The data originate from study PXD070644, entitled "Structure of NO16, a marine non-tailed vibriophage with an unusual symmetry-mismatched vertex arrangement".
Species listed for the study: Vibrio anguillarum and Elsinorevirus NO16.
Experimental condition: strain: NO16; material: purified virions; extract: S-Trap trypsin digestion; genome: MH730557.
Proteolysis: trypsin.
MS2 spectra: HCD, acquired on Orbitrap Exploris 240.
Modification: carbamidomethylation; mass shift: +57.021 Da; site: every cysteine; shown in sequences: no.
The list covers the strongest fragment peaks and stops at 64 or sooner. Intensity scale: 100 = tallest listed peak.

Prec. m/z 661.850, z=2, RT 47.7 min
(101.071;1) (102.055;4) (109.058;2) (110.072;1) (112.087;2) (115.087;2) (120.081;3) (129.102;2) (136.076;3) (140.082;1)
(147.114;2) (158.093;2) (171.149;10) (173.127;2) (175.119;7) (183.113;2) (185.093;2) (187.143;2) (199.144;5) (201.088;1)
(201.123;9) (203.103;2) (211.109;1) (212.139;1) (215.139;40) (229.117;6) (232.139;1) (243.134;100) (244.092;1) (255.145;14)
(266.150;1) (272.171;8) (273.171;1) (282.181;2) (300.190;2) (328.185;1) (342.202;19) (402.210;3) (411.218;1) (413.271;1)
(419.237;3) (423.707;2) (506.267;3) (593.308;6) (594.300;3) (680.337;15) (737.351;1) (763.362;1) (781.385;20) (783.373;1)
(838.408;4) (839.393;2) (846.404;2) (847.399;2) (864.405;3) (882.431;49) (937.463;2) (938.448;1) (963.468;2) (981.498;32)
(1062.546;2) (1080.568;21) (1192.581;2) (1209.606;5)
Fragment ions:
ion	m/z
imm E	102.055
imm R-NH3	112.087
imm F	120.081
y1-NH3	158.093
int VV-CO	171.149
int VT-CO	173.127
y1	175.119
int VT-H2O	183.113
int TT-H2O	185.093
int VV	199.144
int VT	201.123
int TT	203.103
int EV-H2O	211.109
a2	215.139
int EV	229.117
b2	243.134
y2-NH3	255.145
y2	272.171
int VVT-H2O	282.181
int VVT	300.190
int EVV	328.185
b3	342.202
y3-NH3	402.210
y3	419.237
y4	506.267
y5	593.308
y6	680.337
y7	781.385
y8	882.431
y9	981.498
y10-H2O	1062.546
y10	1080.568
y11-NH3	1192.581
y11	1209.606
Match: IEVVTTSSSFPR (99%)
Modified residues: none; Theoretical neutral mass: 1321.6878 Da; Share of listed intensity explained: 88%; Order taken from the database: none